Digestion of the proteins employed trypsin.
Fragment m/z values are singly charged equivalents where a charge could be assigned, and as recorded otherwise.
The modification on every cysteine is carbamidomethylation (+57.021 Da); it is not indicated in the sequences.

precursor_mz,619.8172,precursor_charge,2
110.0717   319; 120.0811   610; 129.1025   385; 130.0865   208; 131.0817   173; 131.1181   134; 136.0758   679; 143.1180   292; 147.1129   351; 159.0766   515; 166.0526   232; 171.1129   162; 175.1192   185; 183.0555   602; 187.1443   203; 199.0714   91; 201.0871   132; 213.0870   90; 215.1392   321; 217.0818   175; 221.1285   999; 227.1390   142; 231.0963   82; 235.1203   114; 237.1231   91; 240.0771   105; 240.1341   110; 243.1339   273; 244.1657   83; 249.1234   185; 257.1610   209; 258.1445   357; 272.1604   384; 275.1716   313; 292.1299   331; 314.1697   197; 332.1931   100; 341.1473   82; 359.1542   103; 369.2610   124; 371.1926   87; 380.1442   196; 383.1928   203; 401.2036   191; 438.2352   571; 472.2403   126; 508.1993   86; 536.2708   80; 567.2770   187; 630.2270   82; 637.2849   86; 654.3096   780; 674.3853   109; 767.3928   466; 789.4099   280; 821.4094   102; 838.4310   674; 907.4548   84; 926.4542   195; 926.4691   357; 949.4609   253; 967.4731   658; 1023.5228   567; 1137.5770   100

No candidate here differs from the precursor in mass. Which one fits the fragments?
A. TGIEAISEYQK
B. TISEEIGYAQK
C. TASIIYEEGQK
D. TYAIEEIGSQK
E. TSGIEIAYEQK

Answer: A

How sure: very high
What each peak is:
- 654.3096: y5
- 136.0758: immonium Y
- 838.4310: y7
- 967.4731: y8
- 438.2352: y3
- 159.0766: b2
- 767.3928: y6
- 129.1025: y1-18
- 272.1604: b3
- 258.1445: y2-17
- 147.1129: y1
- 292.1299: int. YQ
- 215.1392: int. IE-28
- 275.1716: y2
- 143.1180: int. GI-28
- 243.1339: int. IE
- 949.4609: y8-18
- 257.1610: y2-18
- 130.0865: y1-17
- 383.1928: b4-18
- 314.1697: int. IEA
- 380.1442: int. SEY
- 401.2036: b4
- 567.2770: y4
- 217.0818: int. SE
- 131.0817: a2
- 171.1129: int. GI
- 201.0871: int. EA
- 472.2403: b5
- 821.4094: y7-17
- 1137.5770: y10
- 199.0714: int. SE-18
- 371.1926: int. GIEA
- 637.2849: y5-17
- 244.1657: a3